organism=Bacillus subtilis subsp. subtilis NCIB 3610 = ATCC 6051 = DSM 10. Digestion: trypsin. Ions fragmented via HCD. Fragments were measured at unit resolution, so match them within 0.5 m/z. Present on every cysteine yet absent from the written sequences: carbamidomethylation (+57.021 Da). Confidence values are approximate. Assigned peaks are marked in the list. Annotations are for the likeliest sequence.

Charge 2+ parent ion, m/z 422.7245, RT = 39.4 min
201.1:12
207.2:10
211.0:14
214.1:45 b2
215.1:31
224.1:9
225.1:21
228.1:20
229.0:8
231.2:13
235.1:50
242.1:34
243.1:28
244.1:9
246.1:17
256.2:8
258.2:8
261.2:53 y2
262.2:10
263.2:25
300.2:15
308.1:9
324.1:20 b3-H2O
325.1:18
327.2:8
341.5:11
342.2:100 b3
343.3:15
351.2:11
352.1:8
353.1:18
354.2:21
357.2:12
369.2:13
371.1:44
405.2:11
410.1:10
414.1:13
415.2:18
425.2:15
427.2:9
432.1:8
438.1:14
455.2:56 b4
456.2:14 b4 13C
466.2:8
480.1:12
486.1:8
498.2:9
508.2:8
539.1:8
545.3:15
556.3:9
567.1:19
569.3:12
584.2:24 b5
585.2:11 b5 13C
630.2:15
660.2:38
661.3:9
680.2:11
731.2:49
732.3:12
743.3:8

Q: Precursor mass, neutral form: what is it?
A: With 1.00728 as the proton mass, (m/z − 1.00728) × 2 = 843.434 Da.

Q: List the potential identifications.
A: NVQLELE [high, 90%]

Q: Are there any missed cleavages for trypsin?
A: No, none.

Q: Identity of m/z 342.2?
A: m/z 342.2 is labelled b3, which refers to the first 3 residues (NVQ), charge 1+.